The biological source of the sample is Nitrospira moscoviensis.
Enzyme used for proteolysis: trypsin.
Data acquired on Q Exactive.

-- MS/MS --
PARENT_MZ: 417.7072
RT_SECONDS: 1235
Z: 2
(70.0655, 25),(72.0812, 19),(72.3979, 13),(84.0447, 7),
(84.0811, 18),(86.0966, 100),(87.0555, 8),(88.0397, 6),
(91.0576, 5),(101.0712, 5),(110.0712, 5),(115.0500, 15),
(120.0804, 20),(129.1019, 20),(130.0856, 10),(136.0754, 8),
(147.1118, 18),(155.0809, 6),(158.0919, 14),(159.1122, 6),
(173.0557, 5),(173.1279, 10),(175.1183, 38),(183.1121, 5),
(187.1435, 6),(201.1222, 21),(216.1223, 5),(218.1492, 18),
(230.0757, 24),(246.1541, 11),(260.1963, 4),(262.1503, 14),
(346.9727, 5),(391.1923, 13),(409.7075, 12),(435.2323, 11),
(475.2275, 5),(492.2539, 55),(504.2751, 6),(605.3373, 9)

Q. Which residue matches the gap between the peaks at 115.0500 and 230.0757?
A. It works out to 115.0257, which fits aspartate (D) (residue mass 115.0269).

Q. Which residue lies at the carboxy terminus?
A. R = arginine.

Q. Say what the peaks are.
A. 175.1183 y1, 435.2323 y3, 492.2539 y4, 605.3373 y5, 115.0500 b2, 230.0757 b3, 158.0919 y1-NH3, 475.2275 y4-NH3, 87.0555 a2, 155.0809 int GP, 173.0557 int GD, 70.0655 immonium P, 86.0966 immonium L/I, 88.0397 immonium D, 136.0754 immonium Y

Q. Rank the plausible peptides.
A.
- GGDLGPYR (confident)